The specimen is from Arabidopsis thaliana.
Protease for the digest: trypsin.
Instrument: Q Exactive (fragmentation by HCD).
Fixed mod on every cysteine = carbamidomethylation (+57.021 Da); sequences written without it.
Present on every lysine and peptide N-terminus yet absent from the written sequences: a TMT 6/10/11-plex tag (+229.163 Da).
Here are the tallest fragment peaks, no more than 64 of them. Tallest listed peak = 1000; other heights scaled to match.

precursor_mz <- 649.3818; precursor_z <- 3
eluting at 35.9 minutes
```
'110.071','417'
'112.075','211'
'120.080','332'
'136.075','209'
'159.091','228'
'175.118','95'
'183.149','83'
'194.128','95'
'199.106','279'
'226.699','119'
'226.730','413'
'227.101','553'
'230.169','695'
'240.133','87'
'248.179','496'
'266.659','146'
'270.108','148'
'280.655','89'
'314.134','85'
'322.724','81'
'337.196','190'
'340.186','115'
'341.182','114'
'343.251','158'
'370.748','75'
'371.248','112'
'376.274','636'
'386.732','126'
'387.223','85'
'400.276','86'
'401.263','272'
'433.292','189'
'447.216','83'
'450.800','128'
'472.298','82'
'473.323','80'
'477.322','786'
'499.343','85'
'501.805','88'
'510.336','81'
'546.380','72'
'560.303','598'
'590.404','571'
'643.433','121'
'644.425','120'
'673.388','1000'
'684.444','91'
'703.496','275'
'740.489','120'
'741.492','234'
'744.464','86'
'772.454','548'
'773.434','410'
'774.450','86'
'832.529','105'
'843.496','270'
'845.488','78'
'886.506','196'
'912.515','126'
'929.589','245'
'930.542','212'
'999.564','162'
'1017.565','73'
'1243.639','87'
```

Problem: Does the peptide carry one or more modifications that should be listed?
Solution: Negative.

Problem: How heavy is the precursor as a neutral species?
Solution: A neutral mass of 1945.124 Da follows from (m/z − 1.00728) × 3.

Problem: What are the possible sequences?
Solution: GCILVASSPEILTK, probability 0.99

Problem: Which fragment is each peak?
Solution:
199.106,int. PE-28
227.101,int. PE
230.169,cleaved tag
314.134,int. SPE
340.186,int. PEI
376.274,y1
447.216,b2
477.322,y2
560.303,b3
590.404,y3
673.388,b4
703.496,y4
744.464,a5
772.454,b5
832.529,y5
843.496,b6
912.515,b7-18
929.589,y6
930.542,b7
999.564,b8-18
1017.565,b8
1243.639,b10

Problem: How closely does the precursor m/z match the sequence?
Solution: Compared with the calculated m/z (649.3847), the error amounts to -4.5 ppm.

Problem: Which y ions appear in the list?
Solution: y1, y2, y3, y4, y5 and y6.

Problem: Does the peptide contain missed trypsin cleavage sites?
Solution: Missed sites: 0.

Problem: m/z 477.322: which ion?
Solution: The peak at m/z 477.322 is assigned to y2, which represents the last 2 residues (TK), charge 1+.